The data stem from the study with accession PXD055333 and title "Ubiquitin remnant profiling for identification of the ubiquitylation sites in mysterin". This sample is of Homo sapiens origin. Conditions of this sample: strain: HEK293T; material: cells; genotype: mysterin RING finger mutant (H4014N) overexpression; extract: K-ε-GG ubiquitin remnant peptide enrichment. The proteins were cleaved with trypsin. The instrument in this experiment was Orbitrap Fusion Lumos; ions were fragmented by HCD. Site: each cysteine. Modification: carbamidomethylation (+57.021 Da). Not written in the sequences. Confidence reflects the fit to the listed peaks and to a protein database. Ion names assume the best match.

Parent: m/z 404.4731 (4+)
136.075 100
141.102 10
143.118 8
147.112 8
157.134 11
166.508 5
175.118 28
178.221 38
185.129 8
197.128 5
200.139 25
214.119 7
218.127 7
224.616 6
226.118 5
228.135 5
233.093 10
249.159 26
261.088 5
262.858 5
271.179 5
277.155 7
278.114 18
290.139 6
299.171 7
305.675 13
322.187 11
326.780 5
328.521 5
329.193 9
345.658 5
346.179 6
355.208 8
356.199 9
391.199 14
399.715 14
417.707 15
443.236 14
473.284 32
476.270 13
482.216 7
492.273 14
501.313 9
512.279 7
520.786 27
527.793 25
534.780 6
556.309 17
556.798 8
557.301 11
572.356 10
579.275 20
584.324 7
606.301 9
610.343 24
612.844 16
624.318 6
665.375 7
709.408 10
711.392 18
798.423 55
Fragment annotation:
- 136.075: immonium Y
- 798.423: y7
- 473.284: y4
- 175.118: y1
- 520.786: y8(2+)
- 249.159: a2
- 200.139: int(NL-CO)
- 610.343: y5
- 711.392: y6
- 278.114: int(YN)
- 556.309: y9(2+)
- 612.844: y10(2+)
- 443.236: b11(3+)
- 399.715: y7(2+)
- 391.199: b3
- 305.675: y5(2+)
- 157.134: int(LA-CO)
- 356.199: y6(2+)
- 185.129: int(LA)
- 277.155: b2
- 299.171: int(NLA)
- 271.179: y2-NH3
- 228.135: int(NL)
Ranked matches:
  LYNLAK[+114.0429]STHGQLR (high)
Chemical formula: C70H115N23O21
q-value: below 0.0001
Source protein: Deubiquitinating protein VCPIP1 (VCPIP1, Q96JH7)
Protein's organism: Homo sapiens